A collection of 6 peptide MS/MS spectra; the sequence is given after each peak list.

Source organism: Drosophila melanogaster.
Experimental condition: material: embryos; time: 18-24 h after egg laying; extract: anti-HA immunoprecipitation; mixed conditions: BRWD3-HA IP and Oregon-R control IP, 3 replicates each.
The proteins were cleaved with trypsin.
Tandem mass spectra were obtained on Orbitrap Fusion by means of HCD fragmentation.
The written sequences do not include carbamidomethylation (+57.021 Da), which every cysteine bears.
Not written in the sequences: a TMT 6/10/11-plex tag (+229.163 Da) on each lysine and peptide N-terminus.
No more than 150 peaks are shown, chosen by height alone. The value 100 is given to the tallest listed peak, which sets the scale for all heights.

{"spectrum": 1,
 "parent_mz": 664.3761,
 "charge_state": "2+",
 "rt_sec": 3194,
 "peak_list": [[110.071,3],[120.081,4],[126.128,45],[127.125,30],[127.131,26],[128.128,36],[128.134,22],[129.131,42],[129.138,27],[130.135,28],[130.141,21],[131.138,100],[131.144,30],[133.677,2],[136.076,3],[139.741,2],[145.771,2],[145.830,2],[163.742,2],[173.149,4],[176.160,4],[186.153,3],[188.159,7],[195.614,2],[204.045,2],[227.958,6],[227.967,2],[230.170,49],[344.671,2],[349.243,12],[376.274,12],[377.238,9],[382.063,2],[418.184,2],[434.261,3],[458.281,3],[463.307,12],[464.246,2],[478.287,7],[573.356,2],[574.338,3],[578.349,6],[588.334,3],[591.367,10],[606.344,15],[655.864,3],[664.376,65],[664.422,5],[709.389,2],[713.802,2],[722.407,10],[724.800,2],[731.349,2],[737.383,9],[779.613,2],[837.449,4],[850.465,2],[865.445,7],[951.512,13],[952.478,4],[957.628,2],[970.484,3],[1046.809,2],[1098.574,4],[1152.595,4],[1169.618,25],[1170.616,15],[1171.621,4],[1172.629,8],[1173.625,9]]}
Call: FTQMQSK (99%)
Calculated monoisotopic mass: 1326.7372 Da
Explained intensity: 82%
Bond coverage: 6 of 6
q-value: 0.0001
Neutral mass: 1326.738 Da
Fragment ions: immonium F (120.08); reporter ion (126.13); reporter ion (127.13); reporter ion (127.13); reporter ion (128.13); reporter ion (128.13); reporter ion (129.13); reporter ion (129.14); reporter ion (130.14); reporter ion (130.14); reporter ion (131.14); reporter ion (131.14); cleaved tag (230.17); a1 (349.24); y1 (376.27); b1 (377.24); y2 (463.31); b2 (478.29); y3-H2O (573.36); y3-NH3 (574.34); a3 (578.35); b3-H2O (588.33); y3 (591.37); b3 (606.34); precursor-NH3(2+) (655.86); precursor(2+) (664.38); a4 (709.39); y4 (722.41); b4 (737.38); a5 (837.45); y5 (850.47); b5 (865.45); y6 (951.51); b6 (952.48)

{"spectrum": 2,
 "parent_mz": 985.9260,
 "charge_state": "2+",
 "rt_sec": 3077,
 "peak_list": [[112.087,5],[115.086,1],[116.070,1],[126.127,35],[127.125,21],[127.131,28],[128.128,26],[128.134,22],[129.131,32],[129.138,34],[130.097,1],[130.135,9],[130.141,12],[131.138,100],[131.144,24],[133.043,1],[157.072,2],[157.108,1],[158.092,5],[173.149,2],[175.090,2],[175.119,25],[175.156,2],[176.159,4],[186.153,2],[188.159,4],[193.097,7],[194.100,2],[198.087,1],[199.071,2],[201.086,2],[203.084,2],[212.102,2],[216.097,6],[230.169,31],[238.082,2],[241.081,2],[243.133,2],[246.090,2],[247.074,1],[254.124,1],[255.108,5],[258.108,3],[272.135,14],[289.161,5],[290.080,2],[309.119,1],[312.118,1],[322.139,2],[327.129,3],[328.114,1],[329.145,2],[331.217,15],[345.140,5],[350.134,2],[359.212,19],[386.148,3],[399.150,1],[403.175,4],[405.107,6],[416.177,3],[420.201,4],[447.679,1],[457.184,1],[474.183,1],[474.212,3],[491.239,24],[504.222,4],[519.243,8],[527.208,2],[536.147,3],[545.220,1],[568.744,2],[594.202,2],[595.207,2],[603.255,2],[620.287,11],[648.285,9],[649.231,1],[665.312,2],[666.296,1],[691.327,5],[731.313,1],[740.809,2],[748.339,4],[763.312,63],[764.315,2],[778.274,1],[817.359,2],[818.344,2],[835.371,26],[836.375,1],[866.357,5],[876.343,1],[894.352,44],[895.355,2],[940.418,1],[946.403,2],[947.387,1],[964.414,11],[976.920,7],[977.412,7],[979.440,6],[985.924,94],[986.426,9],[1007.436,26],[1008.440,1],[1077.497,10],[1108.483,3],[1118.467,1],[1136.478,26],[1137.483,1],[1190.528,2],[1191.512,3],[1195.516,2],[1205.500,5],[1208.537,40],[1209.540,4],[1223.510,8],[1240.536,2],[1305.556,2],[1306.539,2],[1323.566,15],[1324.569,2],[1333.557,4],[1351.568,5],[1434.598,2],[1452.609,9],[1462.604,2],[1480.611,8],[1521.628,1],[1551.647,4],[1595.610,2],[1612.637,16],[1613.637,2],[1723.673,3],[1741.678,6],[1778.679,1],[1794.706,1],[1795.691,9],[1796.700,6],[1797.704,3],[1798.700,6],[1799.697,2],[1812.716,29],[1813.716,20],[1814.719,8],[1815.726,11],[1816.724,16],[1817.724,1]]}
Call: ECEDMIESQEAMNR (99%)
Calculated monoisotopic mass: 1969.8383 Da
Explained intensity: 83%
Bond coverage: 13 of 13
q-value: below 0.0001
Neutral mass: 1969.837 Da
Fragment ions: immonium R-NH3 (112.09); reporter ion (126.13); reporter ion (127.13); reporter ion (127.13); reporter ion (128.13); reporter ion (128.13); reporter ion (129.13); reporter ion (129.14); reporter ion (130.14); reporter ion (130.14); reporter ion (131.14); reporter ion (131.14); immonium C(cam) (133.04); y1-H2O (157.11); y1-NH3 (158.09); int(AM-CO) (175.09); y1 (175.12); int(SQ-H2O) (198.09); int(EA) (201.09); int(AM) (203.08); int(SQ) (216.10); cleaved tag (230.17); int(IE) (243.13); int(MN) (246.09); int(DM) (247.07); int(QE) (258.11); y2-NH3 (272.14); y2 (289.16); int(CE) (290.08); int(ESQ-H2O) (327.13); int(QEA) (329.15); a1 (331.22); int(ESQ) (345.14); b1 (359.21); y3-NH3 (403.18); int(CED) (405.11); int(SQEA) (416.18); y3 (420.20); int(ESQE) (474.18); y4-NH3 (474.21); y4 (491.24); b2 (519.24); int(CEDM) (536.15); y5-NH3 (603.26); y5 (620.29); b3 (648.29); y6-NH3 (731.31); y6 (748.34); b4 (763.31); b4 13C (764.32); y7-H2O (817.36); y7-NH3 (818.34); y7 (835.37); y7 13C (836.38); a5 (866.36); b5-H2O (876.34); b5 (894.35); b5 13C (895.36); y8-H2O (946.40); y8-NH3 (947.39); y8 (964.41); precursor-H2O(2+) (976.92); a6 (979.44); precursor(2+) (985.92); precursor(2+) 13C (986.43); b6 (1007.44); b6 13C (1008.44); y9 (1077.50); a7 (1108.48); b7-H2O (1118.47); b7 (1136.48); b7 13C (1137.48); y10-H2O (1190.53); y10-NH3 (1191.51); a8 (1195.52); b8-H2O (1205.50); y10 (1208.54); y10 13C (1209.54); b8 (1223.51); y11-H2O (1305.56); y11-NH3 (1306.54); y11 (1323.57); y11 13C (1324.57); b9-H2O (1333.56); b9 (1351.57); y12-H2O (1434.60); y12 (1452.61); b10-H2O (1462.60); b10 (1480.61); b11 (1551.65); y13-NH3 (1595.61); y13 (1612.64); y13 13C (1613.64)

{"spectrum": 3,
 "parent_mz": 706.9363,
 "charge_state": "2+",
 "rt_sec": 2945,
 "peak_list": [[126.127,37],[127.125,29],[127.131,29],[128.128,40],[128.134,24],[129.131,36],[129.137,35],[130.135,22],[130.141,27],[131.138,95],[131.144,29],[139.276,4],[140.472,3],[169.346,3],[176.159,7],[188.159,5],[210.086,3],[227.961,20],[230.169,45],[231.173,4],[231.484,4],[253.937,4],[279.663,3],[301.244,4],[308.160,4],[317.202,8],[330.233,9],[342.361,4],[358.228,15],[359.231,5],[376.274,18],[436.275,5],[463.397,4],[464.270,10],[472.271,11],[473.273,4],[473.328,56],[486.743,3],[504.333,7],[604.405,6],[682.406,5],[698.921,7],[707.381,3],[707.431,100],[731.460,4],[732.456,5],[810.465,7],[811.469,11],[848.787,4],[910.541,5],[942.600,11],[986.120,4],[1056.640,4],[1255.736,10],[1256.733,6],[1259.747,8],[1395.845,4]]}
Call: QNPIQVQK (99%)
Calculated monoisotopic mass: 1411.8553 Da
Explained intensity: 61%
Bond coverage: 6 of 7
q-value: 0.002
Neutral mass: 1411.858 Da
Fragment ions: reporter ion (126.13); reporter ion (127.13); reporter ion (127.13); reporter ion (128.13); reporter ion (128.13); reporter ion (129.13); reporter ion (129.14); reporter ion (130.14); reporter ion (130.14); reporter ion (131.14); reporter ion (131.14); cleaved tag (230.17); cleaved tag 13C (231.17); a1 (330.23); b1 (358.23); b1 13C (359.23); y1 (376.27); b2 (472.27); b2 13C (473.27); y2 (504.33); b4 (682.41); y4 (731.46); b5 (810.47)

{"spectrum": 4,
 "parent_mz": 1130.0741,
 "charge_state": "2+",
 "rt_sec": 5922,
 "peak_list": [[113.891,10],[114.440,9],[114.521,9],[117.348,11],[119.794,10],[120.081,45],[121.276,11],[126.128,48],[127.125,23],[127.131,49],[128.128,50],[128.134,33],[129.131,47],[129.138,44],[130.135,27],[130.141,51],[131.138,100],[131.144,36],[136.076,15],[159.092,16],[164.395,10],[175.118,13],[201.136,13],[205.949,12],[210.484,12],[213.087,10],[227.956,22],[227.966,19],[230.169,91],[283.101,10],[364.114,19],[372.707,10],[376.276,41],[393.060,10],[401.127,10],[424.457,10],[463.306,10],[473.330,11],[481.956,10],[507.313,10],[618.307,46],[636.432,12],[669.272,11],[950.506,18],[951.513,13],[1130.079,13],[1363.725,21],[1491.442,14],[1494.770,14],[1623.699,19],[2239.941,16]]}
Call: WSDFMPESEVADFIK (90%)
Calculated monoisotopic mass: 2258.1335 Da
Explained intensity: 69%
Bond coverage: 5 of 14
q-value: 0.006
Neutral mass: 2258.134 Da
Fragment ions: immonium F (120.08); reporter ion (126.13); reporter ion (127.13); reporter ion (127.13); reporter ion (128.13); reporter ion (128.13); reporter ion (129.13); reporter ion (129.14); reporter ion (130.14); reporter ion (130.14); reporter ion (131.14); reporter ion (131.14); immonium W (159.09); cleaved tag (230.17); y1 (376.28); b3 (618.31); y3 (636.43); precursor(2+) (1130.08); y10 (1363.73); y11 (1494.77); b12 (1623.70)

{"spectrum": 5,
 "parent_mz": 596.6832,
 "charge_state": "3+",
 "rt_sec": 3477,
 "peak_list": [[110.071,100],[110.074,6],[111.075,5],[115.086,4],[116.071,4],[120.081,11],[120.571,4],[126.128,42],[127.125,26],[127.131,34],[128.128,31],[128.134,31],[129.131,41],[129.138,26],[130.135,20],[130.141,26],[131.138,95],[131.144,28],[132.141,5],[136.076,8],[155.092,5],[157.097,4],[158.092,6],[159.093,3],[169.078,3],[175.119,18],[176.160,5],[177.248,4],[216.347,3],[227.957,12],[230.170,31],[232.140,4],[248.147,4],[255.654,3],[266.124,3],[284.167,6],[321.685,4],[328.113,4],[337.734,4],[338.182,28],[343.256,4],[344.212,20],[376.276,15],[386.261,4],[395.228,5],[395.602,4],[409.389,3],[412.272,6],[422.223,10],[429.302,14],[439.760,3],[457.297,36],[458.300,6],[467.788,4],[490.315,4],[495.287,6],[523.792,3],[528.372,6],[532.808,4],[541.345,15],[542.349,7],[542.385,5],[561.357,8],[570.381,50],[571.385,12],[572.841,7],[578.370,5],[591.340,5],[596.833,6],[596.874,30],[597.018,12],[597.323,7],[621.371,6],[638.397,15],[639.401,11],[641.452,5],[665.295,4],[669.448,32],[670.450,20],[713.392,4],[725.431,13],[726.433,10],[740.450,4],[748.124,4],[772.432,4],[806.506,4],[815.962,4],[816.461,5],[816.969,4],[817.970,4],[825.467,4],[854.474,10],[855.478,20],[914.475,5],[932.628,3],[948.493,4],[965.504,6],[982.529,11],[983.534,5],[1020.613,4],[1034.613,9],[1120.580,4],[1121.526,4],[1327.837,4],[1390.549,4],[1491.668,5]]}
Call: NLLVHQESPPLVGR (99%)
Calculated monoisotopic mass: 1787.0257 Da
Explained intensity: 70%
Bond coverage: 11 of 13
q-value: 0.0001
Neutral mass: 1787.028 Da
Fragment ions: immonium H (110.07); immonium H 13C (111.08); reporter ion (126.13); reporter ion (127.13); reporter ion (127.13); reporter ion (128.13); reporter ion (128.13); reporter ion (129.13); reporter ion (129.14); reporter ion (130.14); reporter ion (130.14); reporter ion (131.14); reporter ion (131.14); reporter ion 13C (132.14); int(VG) (157.10); y1-NH3 (158.09); y1 (175.12); cleaved tag (230.17); y2 (232.14); int(HQ) (266.12); b1 (344.21); int(SPPL) (395.23); a2 (429.30); b2 (457.30); b2 13C (458.30); b6(2+) (467.79); b7-NH3(2+) (523.79); y5 (541.35); y5 13C (542.35); a3 (542.39); b3 (570.38); b3 13C (571.39); y6-NH3 (621.37); y6 (638.40); y6 13C (639.40); a4 (641.45); b4 (669.45); b4 13C (670.45); y7 (725.43); y7 13C (726.43); b5 (806.51); y8 (854.47); y9-NH3 (965.50); y9 (982.53); y9 13C (983.53)

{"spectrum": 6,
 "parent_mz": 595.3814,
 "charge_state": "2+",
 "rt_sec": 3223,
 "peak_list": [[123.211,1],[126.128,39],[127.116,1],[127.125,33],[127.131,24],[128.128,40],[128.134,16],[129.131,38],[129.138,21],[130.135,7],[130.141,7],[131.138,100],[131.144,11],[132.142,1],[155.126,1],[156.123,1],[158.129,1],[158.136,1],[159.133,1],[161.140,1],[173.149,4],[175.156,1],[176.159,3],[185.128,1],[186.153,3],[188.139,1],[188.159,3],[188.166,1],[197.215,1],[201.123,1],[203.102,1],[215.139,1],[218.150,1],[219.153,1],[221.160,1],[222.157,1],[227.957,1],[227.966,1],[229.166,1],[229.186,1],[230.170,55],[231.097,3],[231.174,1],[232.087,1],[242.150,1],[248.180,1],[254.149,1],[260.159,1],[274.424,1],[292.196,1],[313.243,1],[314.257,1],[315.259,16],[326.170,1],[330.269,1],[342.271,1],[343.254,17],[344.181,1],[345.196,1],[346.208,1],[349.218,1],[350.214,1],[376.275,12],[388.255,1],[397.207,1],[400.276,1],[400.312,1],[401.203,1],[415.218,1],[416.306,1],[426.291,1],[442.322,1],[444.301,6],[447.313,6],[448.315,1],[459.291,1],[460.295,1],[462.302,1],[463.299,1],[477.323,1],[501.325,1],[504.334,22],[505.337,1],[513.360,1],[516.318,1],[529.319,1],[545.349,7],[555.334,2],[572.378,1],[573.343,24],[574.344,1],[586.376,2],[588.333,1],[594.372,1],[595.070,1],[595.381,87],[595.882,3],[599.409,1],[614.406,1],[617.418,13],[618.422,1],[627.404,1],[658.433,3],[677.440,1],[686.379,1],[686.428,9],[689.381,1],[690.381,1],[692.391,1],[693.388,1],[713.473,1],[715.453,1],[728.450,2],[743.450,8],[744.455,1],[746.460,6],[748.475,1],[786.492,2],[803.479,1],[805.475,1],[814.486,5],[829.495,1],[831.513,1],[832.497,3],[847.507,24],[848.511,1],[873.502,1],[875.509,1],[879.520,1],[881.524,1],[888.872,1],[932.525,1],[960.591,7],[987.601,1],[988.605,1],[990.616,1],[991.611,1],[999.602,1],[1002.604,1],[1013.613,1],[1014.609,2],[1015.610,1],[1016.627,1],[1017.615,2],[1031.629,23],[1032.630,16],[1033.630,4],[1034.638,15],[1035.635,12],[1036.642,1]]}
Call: ITEIGAK (99%)
Calculated monoisotopic mass: 1188.7484 Da
Explained intensity: 82%
Bond coverage: 6 of 6
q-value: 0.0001
Neutral mass: 1188.748 Da
Fragment ions: reporter ion (126.13); reporter ion (127.13); reporter ion (127.13); reporter ion (128.13); reporter ion (128.13); reporter ion (129.13); reporter ion (129.14); reporter ion (130.14); reporter ion (130.14); reporter ion (131.14); reporter ion (131.14); reporter ion 13C (132.14); int(TE-CO) (203.10); cleaved tag (230.17); int(TE) (231.10); cleaved tag 13C (231.17); int(IGA) (242.15); a1 (315.26); int(TEI-H2O) (326.17); b1 (343.25); int(TEI) (344.18); y1 (376.28); int(TEIG) (401.20); a2 (416.31); b2-H2O (426.29); b2 (444.30); y2 (447.31); y2 13C (448.32); y3 (504.33); y3 13C (505.34); a3 (545.35); b3-H2O (555.33); b3 (573.34); b3 13C (574.34); precursor-H2O(2+) (586.38); precursor(2+) (595.38); precursor(2+) 13C (595.88); y4-H2O (599.41); y4 (617.42); y4 13C (618.42); a4 (658.43); b4 (686.43); a5 (715.45); y5-H2O (728.45); b5 (743.45); b5 13C (744.46); y5 (746.46); a6 (786.49); b6 (814.49); y6-H2O (829.50); y6 (847.51); y6 13C (848.51)